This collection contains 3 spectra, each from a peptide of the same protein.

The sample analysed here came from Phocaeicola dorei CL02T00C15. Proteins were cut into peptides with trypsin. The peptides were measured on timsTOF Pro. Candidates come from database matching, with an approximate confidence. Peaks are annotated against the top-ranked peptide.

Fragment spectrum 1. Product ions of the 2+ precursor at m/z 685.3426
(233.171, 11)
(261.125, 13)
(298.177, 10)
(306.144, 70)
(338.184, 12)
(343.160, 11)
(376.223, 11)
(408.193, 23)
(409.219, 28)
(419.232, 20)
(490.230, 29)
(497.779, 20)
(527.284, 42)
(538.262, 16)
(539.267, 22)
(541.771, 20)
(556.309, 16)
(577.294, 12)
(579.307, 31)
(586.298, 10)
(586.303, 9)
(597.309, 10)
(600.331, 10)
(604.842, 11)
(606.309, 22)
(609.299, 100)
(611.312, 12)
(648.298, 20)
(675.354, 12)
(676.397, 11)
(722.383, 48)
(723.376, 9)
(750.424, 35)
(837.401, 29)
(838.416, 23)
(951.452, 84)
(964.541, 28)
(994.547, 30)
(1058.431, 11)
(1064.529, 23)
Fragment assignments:
306.144 b3
338.184 y2
343.160 int. LND
409.219 y3
419.232 b4
490.230 int. FLND
538.262 y4
597.309 y10-H2O^2
606.309 y10^2
609.299 y5
648.298 b6
722.383 y6
837.401 y7
951.452 y8
1064.529 y9
Suggested sequence: SAFLNDIAEAYR (99%)

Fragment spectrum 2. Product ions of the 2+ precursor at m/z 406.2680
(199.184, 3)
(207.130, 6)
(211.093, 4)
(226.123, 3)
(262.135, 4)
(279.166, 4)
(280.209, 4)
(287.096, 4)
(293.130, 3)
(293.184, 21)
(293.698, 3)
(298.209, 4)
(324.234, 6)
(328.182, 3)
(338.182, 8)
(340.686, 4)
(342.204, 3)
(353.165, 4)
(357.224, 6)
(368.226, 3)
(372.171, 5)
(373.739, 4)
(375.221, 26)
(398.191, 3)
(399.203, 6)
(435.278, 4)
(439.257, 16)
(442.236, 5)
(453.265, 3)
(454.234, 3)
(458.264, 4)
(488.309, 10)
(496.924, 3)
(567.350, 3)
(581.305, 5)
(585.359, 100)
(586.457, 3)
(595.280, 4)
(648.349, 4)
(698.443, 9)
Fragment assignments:
199.184 a2
262.135 y2
293.184 y5^2
324.234 b3
342.204 int. LLD
375.221 y3
439.257 int. PLLD
488.309 y4
567.350 y5-H2O
585.359 y5
698.443 y6
Suggested sequence: LLPLLDK (99%)

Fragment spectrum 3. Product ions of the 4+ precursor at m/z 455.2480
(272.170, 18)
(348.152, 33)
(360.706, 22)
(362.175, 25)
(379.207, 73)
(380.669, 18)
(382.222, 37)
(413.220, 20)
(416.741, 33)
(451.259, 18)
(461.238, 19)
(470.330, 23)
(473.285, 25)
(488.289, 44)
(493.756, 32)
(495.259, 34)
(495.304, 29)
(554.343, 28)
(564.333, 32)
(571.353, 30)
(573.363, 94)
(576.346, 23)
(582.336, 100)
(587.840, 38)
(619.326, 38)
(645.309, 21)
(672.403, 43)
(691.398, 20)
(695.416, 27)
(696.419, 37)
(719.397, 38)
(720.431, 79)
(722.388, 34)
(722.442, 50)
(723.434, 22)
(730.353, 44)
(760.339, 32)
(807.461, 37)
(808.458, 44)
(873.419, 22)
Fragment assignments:
362.175 y3-NH3
379.207 y3
380.669 y6^2
382.222 b4
416.741 b8^2
473.285 b9^2
493.756 y8^2
495.304 b5
554.343 a6
564.333 b6-H2O
582.336 b6
645.309 y5
691.398 a7
719.397 b7
760.339 y6
873.419 y7
Suggested sequence: RAPGLSHLLLDEHFGR (99%)

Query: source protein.
6-phosphogluconate dehydrogenase, decarboxylating (gnd, A0A4R4GHJ3).

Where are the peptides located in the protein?
LLPLLDK (93-99), SAFLNDIAEAYR (374-385), RAPGLSHLLLDEHFGR (386-401).

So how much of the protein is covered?
Sequence coverage is 7% (35 of 478 residues).